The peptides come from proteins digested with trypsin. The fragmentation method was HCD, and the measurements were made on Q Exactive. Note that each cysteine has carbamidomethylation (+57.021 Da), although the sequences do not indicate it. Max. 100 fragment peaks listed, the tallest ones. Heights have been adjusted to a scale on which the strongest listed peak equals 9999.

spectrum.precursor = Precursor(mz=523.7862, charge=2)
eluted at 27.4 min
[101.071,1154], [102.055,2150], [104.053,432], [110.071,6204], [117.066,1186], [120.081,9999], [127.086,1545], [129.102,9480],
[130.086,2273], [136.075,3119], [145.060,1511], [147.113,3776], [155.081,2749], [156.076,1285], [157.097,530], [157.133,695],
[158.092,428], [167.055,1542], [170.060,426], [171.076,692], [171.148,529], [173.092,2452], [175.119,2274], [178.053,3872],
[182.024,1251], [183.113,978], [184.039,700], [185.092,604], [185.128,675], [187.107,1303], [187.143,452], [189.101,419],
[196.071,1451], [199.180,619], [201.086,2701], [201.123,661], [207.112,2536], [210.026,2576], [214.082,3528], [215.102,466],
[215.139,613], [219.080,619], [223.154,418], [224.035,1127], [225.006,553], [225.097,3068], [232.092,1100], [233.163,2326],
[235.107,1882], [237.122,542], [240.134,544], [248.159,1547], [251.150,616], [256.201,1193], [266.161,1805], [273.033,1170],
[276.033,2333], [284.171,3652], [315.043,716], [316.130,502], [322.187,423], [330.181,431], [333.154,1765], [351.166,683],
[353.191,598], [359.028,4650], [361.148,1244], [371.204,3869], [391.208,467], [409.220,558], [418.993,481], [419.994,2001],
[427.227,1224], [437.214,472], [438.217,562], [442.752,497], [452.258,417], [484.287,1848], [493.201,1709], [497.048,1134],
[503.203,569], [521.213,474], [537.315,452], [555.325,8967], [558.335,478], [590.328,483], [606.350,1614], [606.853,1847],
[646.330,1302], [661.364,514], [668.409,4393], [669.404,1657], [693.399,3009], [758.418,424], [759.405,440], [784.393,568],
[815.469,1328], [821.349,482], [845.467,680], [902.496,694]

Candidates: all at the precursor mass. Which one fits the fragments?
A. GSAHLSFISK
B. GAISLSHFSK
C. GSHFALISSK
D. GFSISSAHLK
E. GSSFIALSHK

The answer is E.

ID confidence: almost certain
Interpreted peaks: 110.071 = imm. H; 117.066 = a2; 120.081 = imm. F; 129.102 = y1-H2O; 130.086 = y1-NH3; 145.060 = b2; 147.113 = y1; 214.082 = b3-H2O; 232.092 = b3; 266.161 = y2-H2O; 284.171 = y2; 353.191 = y3-H2O; 361.148 = b4-H2O; 371.204 = y3; 409.220 = int ALSH; 442.752 = y8-H2O(2+); 484.287 = y4; 537.315 = y5-H2O; 555.325 = y5; 668.409 = y6; 815.469 = y7; 902.496 = y8